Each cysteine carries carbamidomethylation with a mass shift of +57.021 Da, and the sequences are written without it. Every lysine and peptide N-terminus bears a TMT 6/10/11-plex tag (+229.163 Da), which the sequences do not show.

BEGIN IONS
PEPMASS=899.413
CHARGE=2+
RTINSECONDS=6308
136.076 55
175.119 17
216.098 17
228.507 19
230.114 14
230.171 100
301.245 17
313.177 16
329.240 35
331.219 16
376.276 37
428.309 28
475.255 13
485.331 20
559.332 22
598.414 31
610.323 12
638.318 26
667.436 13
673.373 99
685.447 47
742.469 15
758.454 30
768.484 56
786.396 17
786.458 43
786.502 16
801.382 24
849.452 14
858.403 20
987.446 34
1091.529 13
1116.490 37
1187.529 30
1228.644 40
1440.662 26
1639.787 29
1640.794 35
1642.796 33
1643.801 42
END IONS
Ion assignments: b2 +MN 475.255 | b3 +Y 638.318 | b4 +Y 801.382 | b5 +G 858.403 | b6 +E 987.446 | b7 +E 1116.490 | b8 +A 1187.529 | y2-H2O 216.098 | a3 610.323 | Y immonium 136.076 | whole tag 230.171
Likeliest peptide: MNYYGEEAYLTQS [0.99]
Mods: only the fixed ones | Molecular formula: C77[13C]4H117N16[15N]O27S | Calculated monoisotopic mass: 1796.8130 Da | Bond coverage: 7 of 12 | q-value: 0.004 | Source protein: Asparagine--tRNA ligase, cytoplasmic (DED81, P38707) | Cleavage: one end was not made by the enzyme

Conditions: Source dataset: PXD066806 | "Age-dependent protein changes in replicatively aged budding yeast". Sampled organism(s): Saccharomyces cerevisiae. Experimental condition: strain: BY4743 (diploid); material: isolated nuclei. Proteolysis: trypsin. MS used: Q Exactive.